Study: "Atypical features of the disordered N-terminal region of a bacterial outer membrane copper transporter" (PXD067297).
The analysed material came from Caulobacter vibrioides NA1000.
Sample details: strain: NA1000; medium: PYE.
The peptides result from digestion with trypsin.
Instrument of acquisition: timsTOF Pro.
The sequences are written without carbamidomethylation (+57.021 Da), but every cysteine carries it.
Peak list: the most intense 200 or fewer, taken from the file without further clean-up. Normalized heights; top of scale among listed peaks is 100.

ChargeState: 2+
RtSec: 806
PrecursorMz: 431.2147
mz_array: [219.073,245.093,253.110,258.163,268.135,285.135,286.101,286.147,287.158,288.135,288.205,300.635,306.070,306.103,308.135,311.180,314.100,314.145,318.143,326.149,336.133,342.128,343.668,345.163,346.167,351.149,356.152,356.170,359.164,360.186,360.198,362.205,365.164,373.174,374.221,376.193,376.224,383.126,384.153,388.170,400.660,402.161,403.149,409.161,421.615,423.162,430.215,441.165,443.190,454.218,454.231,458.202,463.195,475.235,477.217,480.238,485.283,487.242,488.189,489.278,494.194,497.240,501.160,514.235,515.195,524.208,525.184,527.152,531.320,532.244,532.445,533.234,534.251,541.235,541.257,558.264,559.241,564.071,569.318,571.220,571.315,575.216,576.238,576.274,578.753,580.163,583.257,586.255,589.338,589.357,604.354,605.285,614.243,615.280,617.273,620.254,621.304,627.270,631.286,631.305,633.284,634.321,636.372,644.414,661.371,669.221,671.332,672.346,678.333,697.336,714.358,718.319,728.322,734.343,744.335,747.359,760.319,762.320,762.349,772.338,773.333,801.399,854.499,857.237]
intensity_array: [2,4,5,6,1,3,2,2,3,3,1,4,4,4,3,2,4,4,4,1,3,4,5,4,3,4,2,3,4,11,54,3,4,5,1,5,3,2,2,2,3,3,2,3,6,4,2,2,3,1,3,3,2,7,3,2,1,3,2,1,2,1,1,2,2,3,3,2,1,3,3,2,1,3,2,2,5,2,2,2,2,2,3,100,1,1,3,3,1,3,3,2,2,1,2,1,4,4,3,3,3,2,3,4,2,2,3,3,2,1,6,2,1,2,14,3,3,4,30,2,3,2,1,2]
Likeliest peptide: VWTDGQR (98%)
Chemical formula: C37H56N12O12; Theoretical neutral mass: 860.4141 Da; Explained intensity: 44%; Backbone bonds with an ion: 5 of 6; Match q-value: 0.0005
Peak identities: y5 576.27 | y3 360.20 | y6 762.35 | y6-H2O 744.34 | y4 475.24 | a2 258.16 | b5 559.24 | int WT 288.14 | int TDGQ 402.16 | b5-H2O 541.24 | y4-NH3 458.20 | y5-H2O 558.26 | y2-NH3 286.15